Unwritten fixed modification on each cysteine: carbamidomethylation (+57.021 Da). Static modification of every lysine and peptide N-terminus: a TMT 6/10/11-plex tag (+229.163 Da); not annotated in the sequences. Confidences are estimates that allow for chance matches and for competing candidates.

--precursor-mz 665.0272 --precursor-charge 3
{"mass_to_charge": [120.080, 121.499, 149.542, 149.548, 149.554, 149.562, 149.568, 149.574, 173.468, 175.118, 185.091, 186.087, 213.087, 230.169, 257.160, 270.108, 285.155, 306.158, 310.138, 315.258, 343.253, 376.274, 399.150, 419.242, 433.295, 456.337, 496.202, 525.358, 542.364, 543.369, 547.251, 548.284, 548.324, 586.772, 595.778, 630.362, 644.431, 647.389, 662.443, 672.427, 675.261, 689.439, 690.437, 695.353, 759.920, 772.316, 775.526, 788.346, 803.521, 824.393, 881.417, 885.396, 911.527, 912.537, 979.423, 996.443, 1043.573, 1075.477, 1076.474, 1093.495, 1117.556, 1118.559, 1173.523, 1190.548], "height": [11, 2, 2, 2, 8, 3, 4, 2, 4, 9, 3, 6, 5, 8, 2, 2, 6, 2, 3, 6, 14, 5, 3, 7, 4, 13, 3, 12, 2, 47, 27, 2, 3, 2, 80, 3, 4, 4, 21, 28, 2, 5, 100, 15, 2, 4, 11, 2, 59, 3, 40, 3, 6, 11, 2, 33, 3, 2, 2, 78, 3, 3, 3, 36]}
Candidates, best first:
#1 IISFIPPDGEFELMR [99%]
Mods: only the fixed ones | Mass error: +0.2 ppm | Matched intensity: 87% | Bonds covered: 14 of 14 | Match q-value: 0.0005 | Precursor neutral mass: 1992.060 Da | Order taken from the database: none
Peak labels: 690.44 = b4 | 595.78 = y10(2+) | 1093.50 = y9 | 803.52 = b5 | 543.37 = b3 | 881.42 = y7 | 1190.55 = y10 | 996.44 = y8 | 672.43 = b4-18 | 547.25 = y9(2+) | 662.44 = a4 | 695.35 = y5 | 343.25 = b1 | 456.34 = b2 | 525.36 = b3-18 | 120.08 = immonium F | 775.53 = a5 | 175.12 = y1 | 230.17 = whole tag | 419.24 = y3 | 315.26 = a1 | 213.09 = internal-PD | 399.15 = internal-PDGE | 1173.52 = y10-17 | 185.09 = internal-PD-28 | 310.14 = internal-PPD | 824.39 = y6 | 496.20 = internal-PPDGE | 1076.47 = y9-17 | 548.28 = y4 | 979.42 = y8-17 | 586.77 = y10-18(2+) | 270.11 = internal-PDG | 675.26 = internal-PDGEFE | 1075.48 = y9-18 | 306.16 = y2

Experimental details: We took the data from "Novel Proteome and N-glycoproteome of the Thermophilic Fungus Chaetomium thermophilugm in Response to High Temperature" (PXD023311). Sampled organism(s): Thermochaetoides thermophila. Digestion was done with trypsin. Acquisition details: instrument Q Exactive Plus, fragmentation HCD.